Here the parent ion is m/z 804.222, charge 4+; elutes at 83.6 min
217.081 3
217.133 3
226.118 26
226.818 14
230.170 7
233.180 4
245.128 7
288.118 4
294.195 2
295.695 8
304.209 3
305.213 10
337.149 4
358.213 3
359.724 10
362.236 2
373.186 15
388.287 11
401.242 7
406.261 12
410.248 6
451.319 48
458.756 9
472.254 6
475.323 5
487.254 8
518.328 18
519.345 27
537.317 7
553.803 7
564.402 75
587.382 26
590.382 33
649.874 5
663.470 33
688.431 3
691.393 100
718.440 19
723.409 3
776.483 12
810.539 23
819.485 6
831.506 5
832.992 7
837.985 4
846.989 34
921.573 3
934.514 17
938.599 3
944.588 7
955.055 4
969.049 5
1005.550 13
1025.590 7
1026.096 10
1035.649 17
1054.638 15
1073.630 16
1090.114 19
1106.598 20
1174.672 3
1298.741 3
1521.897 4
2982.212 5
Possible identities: {"[TMTpro]-TIAQTDATPGK[TMTpro]PFIEPQFVLK[TMTpro]": "99%"}
Modified residues: a TMTpro tag on the N-terminus, a TMTpro tag on K11 and a TMTpro tag on K21
Monoisotopic mass: 3212.8631 Da
Share of listed intensity explained: 69%
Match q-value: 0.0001
From protein: Putative chemotaxis protein CheX (cheX, Q6MM24)
Position in protein: 31-51
Organism: Bdellovibrio bacteriovorus
Marked peaks: y2 564.40, y1 451.32, b11^2 846.99, b3 590.38, y3 663.47, b2 519.35, internal-PGK[TMTpro] 587.38, internal-PQ 226.12, y4 810.54, b8 1106.60, b4 718.44, b15^2 1090.11, y6^2 518.33, b6 934.51, y6 1035.65, y13^2 1054.64, internal-PQF 373.19, b7 1005.55, b1 406.26, b14^2 isotope 1026.10, tag ion 305.21, internal-PFIE 487.25, b14^2 1025.59, internal-PGK[TMTpro]PFI 944.59, internal-PF 245.13, b5 819.49, internal-PQFV 472.25, internal-PGK[TMTpro]PF 831.51, b13^2 969.05, internal-TDA 288.12, y10 1521.90, b11-H2O^2 837.99, y5-NH3 921.57, internal-TPGK[TMTpro] 688.43, internal-PF-CO 217.13, internal-TD 217.08, y5 938.60, internal-PFI 358.21

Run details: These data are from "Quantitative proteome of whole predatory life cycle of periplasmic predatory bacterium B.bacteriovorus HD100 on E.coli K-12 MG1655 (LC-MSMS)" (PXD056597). The specimen is from Bdellovibrio bacteriovorus HD100. Sample conditions: strain: HD100 and K-12 MG1655; material: cell pellet; genotype: wild type; medium: Ca/HEPES buffer. Digested with trypsin. MS used: Orbitrap Fusion Lumos.